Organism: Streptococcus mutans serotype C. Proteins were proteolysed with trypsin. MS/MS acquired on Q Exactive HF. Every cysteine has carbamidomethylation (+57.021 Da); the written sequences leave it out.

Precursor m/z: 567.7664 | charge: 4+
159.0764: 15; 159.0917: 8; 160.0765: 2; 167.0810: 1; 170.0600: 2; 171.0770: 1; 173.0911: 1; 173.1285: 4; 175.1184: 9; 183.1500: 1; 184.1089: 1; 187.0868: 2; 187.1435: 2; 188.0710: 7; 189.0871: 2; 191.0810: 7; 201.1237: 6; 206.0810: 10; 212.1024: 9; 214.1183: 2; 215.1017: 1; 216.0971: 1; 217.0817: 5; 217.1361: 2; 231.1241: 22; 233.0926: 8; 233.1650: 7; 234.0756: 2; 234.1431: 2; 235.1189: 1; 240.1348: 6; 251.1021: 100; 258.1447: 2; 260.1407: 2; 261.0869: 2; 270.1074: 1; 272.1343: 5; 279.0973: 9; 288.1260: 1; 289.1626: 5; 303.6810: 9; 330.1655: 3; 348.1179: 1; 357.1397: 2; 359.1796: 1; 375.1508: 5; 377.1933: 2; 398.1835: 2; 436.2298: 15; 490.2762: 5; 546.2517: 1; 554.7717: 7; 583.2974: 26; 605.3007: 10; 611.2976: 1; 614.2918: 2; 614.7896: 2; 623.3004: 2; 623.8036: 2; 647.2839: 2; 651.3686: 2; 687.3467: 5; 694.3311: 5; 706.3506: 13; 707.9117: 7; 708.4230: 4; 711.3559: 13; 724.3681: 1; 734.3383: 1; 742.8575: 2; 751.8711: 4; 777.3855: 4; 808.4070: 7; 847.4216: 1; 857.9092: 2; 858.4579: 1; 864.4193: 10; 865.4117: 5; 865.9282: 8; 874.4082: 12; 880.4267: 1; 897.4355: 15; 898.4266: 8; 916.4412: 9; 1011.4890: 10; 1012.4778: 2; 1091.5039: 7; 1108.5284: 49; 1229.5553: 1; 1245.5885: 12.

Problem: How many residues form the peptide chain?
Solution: Its length is 18 residues.

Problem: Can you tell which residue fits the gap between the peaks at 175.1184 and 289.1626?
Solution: The step is 114.0442; asparagine (N) has residue mass 114.0429 and matches it.

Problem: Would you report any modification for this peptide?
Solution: Modifications to report: none.

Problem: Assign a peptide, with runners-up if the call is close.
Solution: DYSATDIEKHPNWQFFNR
Probability: 99%

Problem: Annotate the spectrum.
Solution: 159.0764 (internal SA), 159.0917 (Imm-W), 173.0911 (internal AT), 175.1184 (y1), 184.1089 (internal PN-CO), 189.0871 (internal TD-CO), 212.1024 (internal PN), 217.0817 (internal TD), 235.1189 (internal HP), 240.1348 (internal EK-H2O), 251.1021 (a2), 258.1447 (internal EK), 261.0869 (b2-H2O), 272.1343 (y2-NH3), 279.0973 (b2), 289.1626 (y2), 330.1655 (internal TDI), 348.1179 (b3-H2O), 375.1508 (internal SATD), 398.1835 (internal PNW), 436.2298 (y3), 546.2517 (y8-NH3(2+)), 554.7717 (y8(2+)), 583.2974 (y4), 611.2976 (y14(3+)), 614.7896 (y9-NH3(2+)), 623.3004 (y9(2+)), 623.8036 (y9(2+) 13C), 687.3467 (y10(2+)), 694.3311 (y5-NH3), 711.3559 (y5), 742.8575 (y11-H2O(2+)), 751.8711 (y11(2+)), 808.4070 (y12(2+)), 865.9282 (y13(2+)), 897.4355 (y6), 916.4412 (y14(2+)), 1011.4890 (y7), 1091.5039 (y8-NH3), 1108.5284 (y8), 1245.5885 (y9)